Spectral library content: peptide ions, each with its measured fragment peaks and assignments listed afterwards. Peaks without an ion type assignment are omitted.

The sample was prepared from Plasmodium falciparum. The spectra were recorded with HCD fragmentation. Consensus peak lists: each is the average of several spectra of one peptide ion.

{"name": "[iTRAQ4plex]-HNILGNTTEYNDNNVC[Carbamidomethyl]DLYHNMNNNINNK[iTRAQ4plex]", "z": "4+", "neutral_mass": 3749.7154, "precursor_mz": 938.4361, "peakList": [[110.071,0.263,"immonium H"],[136.075,0.761,"immonium Y"],[145.107,0.199,"tag ion"],[229.093,0.291,"internal-NN"],[230.077,0.173,"internal-ND"],[282.167,0.129,"b1"],[291.215,0.434,"y1"],[389.147,0.126,"internal-C[Carbamidomethyl]DL"],[396.212,0.496,"b2"],[397.225,0.200,"b6²⁺"],[405.258,0.302,"y2"],[438.745,0.268,"b7-H2O²⁺"],[447.750,0.204,"b7²⁺"],[481.300,0.233,"a3"],[489.268,0.325,"b8-H2O²⁺"],[509.296,1.000,"b3"],[519.302,0.543,"y3"],[553.788,0.118,"b9-H2O²⁺"],[562.795,0.133,"b9²⁺"],[622.380,0.700,"b4"],[632.387,0.163,"y4"],[678.830,0.128,"y10²⁺"],[679.400,0.257,"b5"],[793.446,0.352,"b6"],[860.472,0.125,"y6"],[945.919,0.107,"y14-NH3²⁺"],[954.440,0.265,"y14²⁺"],[1003.969,0.120,"y15²⁺"],[1105.554,0.110,"y8"],[1106.566,0.146,"b9-H2O"],[1124.585,0.135,"b9"],[1219.600,0.148,"y9"]]}
Probability: 0.99

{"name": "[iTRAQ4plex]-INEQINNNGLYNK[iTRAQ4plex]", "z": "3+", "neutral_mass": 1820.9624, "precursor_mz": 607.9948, "peakList": [[136.073,0.660,"immonium Y"],[145.105,0.570,"tag ion"],[172.068,0.069,"internal-NG"],[226.077,0.067,"internal-NE-H2O"],[228.129,0.069,"internal-IN"],[229.088,0.149,"internal-NN"],[230.193,0.086,"a1"],[244.087,0.079,"internal-NE"],[258.188,0.146,"b1"],[291.209,1.000,"y1"],[372.144,0.084,"internal-NEQ"],[372.229,0.192,"b2"],[388.224,0.230,"y2-NH3"],[405.250,0.742,"y2"],[473.276,0.097,"a3"],[501.271,0.409,"b3"],[551.286,0.057,"y3-NH3"],[568.312,0.666,"y3"],[611.319,0.056,"b4-H2O"],[681.399,0.057,"y4"],[738.417,0.112,"y5"],[742.411,0.149,"b5"],[856.455,0.060,"b6"]]}
Probability: 0.99

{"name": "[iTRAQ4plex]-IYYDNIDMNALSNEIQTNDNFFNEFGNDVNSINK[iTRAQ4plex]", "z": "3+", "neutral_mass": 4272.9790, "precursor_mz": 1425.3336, "peakList": [[136.076,0.186,"immonium Y"],[145.108,0.369,"tag ion"],[202.082,0.167,"internal-SN"],[216.098,0.120,"internal-TN"],[226.082,0.102,"internal-NE-H2O"],[228.134,0.136,"internal-NI"],[230.077,0.198,"internal-DN"],[230.198,0.107,"a1"],[244.093,0.265,"internal-NE"],[258.193,0.231,"b1"],[262.118,0.110,"internal-NF"],[291.215,0.962,"y1"],[331.125,0.187,"internal-SNE"],[388.231,0.178,"y2-NH3"],[405.258,1.000,"y2"],[421.257,0.250,"b2"],[518.343,0.236,"y3"],[556.326,0.130,"a3"],[584.320,0.204,"b3"],[605.374,0.387,"y4"],[699.348,0.669,"b4"],[702.392,0.102,"y5-NH3"],[719.418,0.416,"y5"],[813.390,0.708,"b5"],[818.485,0.203,"y6"],[898.480,0.103,"a6"],[926.475,0.376,"b6"],[933.514,0.121,"y7"],[1041.501,0.609,"b7"],[1104.577,0.249,"y9"],[1172.545,0.125,"b8"],[1251.648,0.139,"y10"],[1286.581,0.133,"b9"],[1357.619,0.179,"b10"]]}
Probability: 0.99